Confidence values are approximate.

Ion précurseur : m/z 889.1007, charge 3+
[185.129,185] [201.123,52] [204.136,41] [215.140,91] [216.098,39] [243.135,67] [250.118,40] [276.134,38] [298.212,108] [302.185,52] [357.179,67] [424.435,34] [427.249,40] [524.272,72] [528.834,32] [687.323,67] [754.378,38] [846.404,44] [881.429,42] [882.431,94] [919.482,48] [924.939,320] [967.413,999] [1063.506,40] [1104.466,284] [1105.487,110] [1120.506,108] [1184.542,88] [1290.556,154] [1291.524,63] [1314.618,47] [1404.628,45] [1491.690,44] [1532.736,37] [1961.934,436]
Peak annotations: 967.413 [y7] | 1104.466 [y8 +H] | 1290.556 [y9 +W] | 881.429 [y14^2] | 924.939 [y15^2 +S] | 1961.934 [y16 +I] | 1184.542 [y19^2 +ENY] | 185.129 [b2 +AI] | 298.212 [b3 +L] | 427.249 [b4 +E] | 524.272 [b5-NH3] | 687.323 [b6-NH3] | 201.123 [int. IS] | 215.140 [int. LE-CO] | 243.135 [int. LE] | 357.179 [int. LEN]
Peptide call: AILENYISALSSLWHPEC[Carbamidomethyl]FVC[Carbamidomethyl]R (90%)
Calculated monoisotopic mass: 2664.2829 Da | Error: -1.0 ppm | Cleavages seen: 9 of 21 | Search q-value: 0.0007 | Protein: Uncharacterized protein pxnb isoform X1 (pxnb, A0A8M9Q9X1) | Protein positions: 1088-1109 | Species: Danio rerio | Observed mass: 2664.280 Da

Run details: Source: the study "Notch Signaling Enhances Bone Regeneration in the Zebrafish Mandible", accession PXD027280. The material is from Danio rerio. Digestion protease: trypsin. These spectra were measured on Q Exactive HF. The peak lists were processed by MaxQuant, which moves fragments of known charge to their 1+ m/z.